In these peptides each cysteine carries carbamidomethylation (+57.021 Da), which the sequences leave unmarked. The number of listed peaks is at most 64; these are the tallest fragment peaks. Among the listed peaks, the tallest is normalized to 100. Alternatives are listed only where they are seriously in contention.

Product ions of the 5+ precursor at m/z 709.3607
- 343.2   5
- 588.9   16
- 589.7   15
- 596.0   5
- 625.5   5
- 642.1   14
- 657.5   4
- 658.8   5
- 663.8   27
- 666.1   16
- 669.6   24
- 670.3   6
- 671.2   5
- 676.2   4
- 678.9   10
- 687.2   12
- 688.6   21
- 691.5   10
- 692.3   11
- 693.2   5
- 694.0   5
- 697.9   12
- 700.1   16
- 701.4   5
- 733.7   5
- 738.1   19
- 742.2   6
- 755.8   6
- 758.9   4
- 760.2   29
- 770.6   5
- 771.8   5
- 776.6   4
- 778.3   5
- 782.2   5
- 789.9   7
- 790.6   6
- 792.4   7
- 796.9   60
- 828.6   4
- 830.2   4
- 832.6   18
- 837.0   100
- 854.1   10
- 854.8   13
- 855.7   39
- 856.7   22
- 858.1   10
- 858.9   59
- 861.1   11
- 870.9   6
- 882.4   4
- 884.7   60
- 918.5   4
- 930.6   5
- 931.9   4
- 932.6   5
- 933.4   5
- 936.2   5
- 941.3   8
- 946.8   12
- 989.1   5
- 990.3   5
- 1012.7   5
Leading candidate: unknown

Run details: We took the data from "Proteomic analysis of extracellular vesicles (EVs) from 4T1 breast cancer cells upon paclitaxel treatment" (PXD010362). The sample was sourced from Mus musculus. Conditions of this sample: strain: 4T1; material: extracellular vesicles; treatment: paclitaxel; time: 72 h; medium: EV-depleted medium with 5% FBS. Tandem mass spectra were obtained on LTQ Orbitrap Elite. MS2 resolution: low (0.5 m/z tolerance).